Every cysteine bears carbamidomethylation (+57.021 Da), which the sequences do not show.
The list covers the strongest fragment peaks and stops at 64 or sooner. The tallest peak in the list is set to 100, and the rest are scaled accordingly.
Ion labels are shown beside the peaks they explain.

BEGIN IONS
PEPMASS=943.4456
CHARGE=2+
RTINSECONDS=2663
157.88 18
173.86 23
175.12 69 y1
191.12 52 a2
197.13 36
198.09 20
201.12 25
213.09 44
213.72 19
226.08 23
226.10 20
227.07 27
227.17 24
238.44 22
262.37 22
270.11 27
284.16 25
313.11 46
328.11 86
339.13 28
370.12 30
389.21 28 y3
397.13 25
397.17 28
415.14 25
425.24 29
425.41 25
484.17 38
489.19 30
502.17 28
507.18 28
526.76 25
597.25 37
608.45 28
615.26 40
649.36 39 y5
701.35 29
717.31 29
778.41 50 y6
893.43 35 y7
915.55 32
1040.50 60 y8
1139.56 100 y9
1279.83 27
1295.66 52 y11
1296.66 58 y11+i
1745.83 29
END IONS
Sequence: AFENEGVVFDEIFVDR (confidence 99%)
Calculated monoisotopic mass: 1884.8894 Da | Precursor error: -6.8 ppm | Share of listed intensity explained: 33% | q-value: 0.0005 | From protein: Histidine biosynthesis bifunctional protein HisB (hisB, A5FFX9) | Precursor neutral mass: 1884.877 Da | Order taken from the database: A1-E5, G6-V7, I12-F13, V14-D15

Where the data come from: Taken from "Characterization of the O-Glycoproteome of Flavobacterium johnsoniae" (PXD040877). The sample was sourced from Flavobacterium johnsoniae UW101. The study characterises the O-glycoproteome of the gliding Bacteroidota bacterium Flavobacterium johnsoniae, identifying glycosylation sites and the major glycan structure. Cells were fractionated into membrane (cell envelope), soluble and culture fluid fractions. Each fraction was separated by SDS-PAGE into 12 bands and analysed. Experimental condition: strain: UW101; material: soluble fraction; extract: SDS-PAGE gel bands, trypsin digest. Digestion: trypsin. Instrument | Orbitrap Fusion Lumos.